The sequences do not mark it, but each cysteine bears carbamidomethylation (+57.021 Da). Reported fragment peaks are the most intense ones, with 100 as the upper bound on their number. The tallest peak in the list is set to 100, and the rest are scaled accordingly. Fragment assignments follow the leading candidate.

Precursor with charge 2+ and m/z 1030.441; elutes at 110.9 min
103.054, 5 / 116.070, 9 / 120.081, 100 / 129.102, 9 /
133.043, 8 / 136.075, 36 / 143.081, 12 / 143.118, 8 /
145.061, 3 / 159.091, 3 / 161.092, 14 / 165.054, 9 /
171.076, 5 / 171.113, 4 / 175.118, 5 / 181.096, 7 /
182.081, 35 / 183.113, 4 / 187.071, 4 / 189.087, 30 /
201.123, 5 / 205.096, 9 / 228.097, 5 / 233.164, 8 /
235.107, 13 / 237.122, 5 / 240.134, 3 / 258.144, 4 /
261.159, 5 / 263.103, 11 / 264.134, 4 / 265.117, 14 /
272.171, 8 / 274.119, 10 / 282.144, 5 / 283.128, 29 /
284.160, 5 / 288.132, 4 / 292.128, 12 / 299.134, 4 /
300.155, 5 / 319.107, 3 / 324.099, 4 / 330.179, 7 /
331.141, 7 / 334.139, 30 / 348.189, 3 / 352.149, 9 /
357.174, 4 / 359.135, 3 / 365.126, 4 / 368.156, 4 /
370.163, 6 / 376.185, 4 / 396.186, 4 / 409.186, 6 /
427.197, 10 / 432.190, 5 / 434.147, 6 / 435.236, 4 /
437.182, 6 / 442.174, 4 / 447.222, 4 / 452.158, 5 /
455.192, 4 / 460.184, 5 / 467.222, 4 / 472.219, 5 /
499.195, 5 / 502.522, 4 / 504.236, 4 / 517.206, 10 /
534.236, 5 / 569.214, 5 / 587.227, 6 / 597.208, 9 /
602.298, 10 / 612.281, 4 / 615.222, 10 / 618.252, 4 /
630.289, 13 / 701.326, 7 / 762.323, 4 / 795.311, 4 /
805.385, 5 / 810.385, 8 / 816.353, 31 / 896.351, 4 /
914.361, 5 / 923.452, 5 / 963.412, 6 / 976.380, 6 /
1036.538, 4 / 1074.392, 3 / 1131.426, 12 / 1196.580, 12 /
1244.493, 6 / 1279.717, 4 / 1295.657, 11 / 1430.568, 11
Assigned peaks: {"182.08": "y1", "283.13": "y2", "370.16": "y3", "205.10": "b2", "292.13": "b3", "455.19": "b4", "615.22": "b5", "914.36": "b8", "1074.39": "b9", "1131.43": "b10", "1244.49": "b11", "1430.57": "b13", "265.12": "y2-H2O", "352.15": "y3-H2O", "274.12": "b3-H2O", "437.18": "b4-H2O", "597.21": "b5-H2O", "795.31": "b7-H2O", "896.35": "b8-H2O", "264.13": "a3", "427.20": "a4", "587.23": "a5", "282.14": "PTT-H2O internal", "300.16": "PTT internal", "319.11": "TCG internal", "330.18": "FLS-H2O internal", "331.14": "CGI internal", "334.14": "ADF internal", "348.19": "FLS internal", "357.17": "GIAD internal", "359.14": "CPT internal", "376.19": "DFL internal", "432.19": "TCGI internal", "447.22": "IADF internal", "460.18": "CPTT internal", "517.21": "PTTCG internal", "630.29": "PTTCGI internal", "120.08": "immonium F", "133.04": "immonium C(cam)", "136.08": "immonium Y"}
First choice: FGSYCPTTCGIADFLSTY
Posterior probability: 99%
Mods: only the fixed ones
Molecular formula: C92H130N20O30S2
Calculated mass: 2058.8703 Da
Explained intensity: 54%
Bonds covered: 12 of 17
Species: Homo sapiens
Neutral mass: 2058.867 Da
Order taken from the database: F1-G2, P6-T8, A12-D13, F14-L15

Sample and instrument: The study's record names Mycobacterium tuberculosis and Homo sapiens. Recorded for this sample: extract: FASP tryptic digest. The digestion used trypsin. Instrument: Q Exactive, HCD.